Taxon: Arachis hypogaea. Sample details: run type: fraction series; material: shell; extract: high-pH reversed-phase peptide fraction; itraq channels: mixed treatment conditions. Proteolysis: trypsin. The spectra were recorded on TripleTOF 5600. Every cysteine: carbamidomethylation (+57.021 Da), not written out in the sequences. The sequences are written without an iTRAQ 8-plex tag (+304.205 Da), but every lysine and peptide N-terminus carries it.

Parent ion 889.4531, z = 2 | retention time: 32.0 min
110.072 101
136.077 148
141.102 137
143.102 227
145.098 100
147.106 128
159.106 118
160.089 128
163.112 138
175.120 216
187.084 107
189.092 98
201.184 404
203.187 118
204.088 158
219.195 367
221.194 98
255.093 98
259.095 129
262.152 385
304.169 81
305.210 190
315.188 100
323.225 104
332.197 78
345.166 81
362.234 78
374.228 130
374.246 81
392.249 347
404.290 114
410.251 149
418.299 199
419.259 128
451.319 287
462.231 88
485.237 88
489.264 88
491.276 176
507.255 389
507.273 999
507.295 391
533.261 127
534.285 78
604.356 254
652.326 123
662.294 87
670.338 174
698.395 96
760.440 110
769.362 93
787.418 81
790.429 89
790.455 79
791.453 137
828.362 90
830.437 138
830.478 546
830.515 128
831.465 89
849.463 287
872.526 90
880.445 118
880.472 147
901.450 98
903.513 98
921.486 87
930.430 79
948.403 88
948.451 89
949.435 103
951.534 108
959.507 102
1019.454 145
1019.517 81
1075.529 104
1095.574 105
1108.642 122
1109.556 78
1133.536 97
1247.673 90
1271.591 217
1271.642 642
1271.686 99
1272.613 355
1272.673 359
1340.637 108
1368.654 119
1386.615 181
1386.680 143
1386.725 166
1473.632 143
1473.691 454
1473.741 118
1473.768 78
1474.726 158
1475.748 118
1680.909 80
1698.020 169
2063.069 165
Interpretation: SN[Deamidated]YYDALLAAESR (0.99)
PTMs: deamidation on N2 | Molecular formula: C71[13C]7H120N19[15N]O27 | Error: +4.5 ppm | Matched intensity: 27% | Bond coverage: 9 of 12
Matched peaks: b2 at 507.273; y11 at 1271.642; y8 at 830.478; y2 at 262.152; b1 at 392.249; y1 at 175.120; b3 at 670.338; Imm-Y at 136.077; b6 at 1019.454; y12 at 1386.680; y5 at 533.261; b3-H2O at 652.326; y12-H2O at 1368.654; precursor-H2O++ at 880.445; b2-H2O at 489.264; y4 at 462.231; b5-H2O at 930.430